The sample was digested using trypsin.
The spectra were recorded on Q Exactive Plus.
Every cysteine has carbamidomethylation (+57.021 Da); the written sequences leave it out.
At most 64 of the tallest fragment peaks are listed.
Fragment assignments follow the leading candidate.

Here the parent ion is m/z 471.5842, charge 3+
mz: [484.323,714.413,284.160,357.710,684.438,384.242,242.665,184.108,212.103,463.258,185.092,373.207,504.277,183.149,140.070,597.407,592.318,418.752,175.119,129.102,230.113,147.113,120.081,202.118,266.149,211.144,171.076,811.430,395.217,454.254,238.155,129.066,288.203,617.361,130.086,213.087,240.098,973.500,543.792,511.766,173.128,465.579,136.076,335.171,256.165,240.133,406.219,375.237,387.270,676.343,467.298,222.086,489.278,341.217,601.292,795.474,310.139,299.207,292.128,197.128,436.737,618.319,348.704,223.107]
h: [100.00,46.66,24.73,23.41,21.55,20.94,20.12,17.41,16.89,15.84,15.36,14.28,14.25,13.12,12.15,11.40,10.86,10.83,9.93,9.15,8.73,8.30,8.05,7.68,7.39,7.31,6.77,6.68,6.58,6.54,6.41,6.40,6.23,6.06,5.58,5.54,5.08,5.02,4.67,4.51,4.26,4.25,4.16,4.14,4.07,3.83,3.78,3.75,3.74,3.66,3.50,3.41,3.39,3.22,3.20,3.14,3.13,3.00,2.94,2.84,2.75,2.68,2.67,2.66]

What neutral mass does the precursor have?
By the relation M = (m/z − 1.00728) × 3, M is 1411.731 Da.

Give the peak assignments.
- y1-H2O, 129.102
- y1-NH3, 130.086
- y1, 147.113
- a2, 202.118
- b2-H2O, 212.103
- b2-NH3, 213.087
- b2, 230.113
- b3-NH3, 310.139
- y3, 373.207
- y10+++, 395.217
- b8-H2O++, 454.254
- b8++, 463.258
- p-H2O+++, 465.579
- b9-H2O++, 511.766
- y9++, 543.792
- y10++, 592.318
- y8, 973.500

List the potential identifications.
QTPLSELRDPEK
Reliability: almost certain